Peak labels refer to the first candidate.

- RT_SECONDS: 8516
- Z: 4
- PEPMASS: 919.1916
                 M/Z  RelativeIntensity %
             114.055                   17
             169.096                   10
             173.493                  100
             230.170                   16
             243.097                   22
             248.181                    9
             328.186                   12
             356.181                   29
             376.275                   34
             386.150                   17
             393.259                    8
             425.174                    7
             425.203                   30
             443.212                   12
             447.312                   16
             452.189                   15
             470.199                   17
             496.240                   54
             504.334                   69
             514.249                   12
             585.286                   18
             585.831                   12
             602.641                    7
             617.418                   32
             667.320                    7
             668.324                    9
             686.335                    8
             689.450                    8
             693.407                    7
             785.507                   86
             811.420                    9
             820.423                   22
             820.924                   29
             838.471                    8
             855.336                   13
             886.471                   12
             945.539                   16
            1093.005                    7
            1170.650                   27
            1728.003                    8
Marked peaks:
785.507 y6
504.334 y3
496.240 b5-H2O
376.275 y1
617.418 y4
425.203 b4-H2O
356.181 b3
820.924 y17²⁺ M+1
1170.650 y10
820.423 y17²⁺
243.097 b2
585.286 b6
386.150 int(PGAC[+57.0215])
114.055 b1
230.170 intact tag
945.539 y7
447.312 y2
443.212 b4
514.249 b5
585.831 y10²⁺
328.186 a3
169.096 int(AP)
668.324 b7-H2O
811.420 y17-H2O²⁺
686.335 b7
393.259 y6²⁺
Sequence: [+42.0106]-AELSAATQSPSVSSSSGAESSAPGGGGGSPGAC[+57.0215]PALGAK[+229.1629]
How sure: fairly confident, 90%
Modified residues: acetylation on the N-terminus, carbamidomethylation on C33 and a TMT 6/10/11-plex tag on K39; Chemical formula: C147[13C]4H246N43[15N]O60S; Precursor error: -0.1 ppm; Explained intensity: 74%; Bonds covered: 15 of 38; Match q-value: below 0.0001; Neutral mass: 3672.737 Da; Order not shown by the fragments: Q8-A22, P23-S29, P30-A32, P34-A35

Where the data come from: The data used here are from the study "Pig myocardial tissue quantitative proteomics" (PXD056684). The sample material stems from Sus scrofa domesticus. Myocardial proteins were digested with trypsin on 30K filters and labelled with TMT10plex. Peptides were separated on a 50 cm C18 nano-column with a 300 min gradient and analysed on an Orbitrap Fusion by DDA with HCD fragmentation. Recorded for this sample: strain: Large White; material: myocardial tissue. Proteolysis was carried out with trypsin. MS instrument: Orbitrap Fusion | fragmentation: HCD.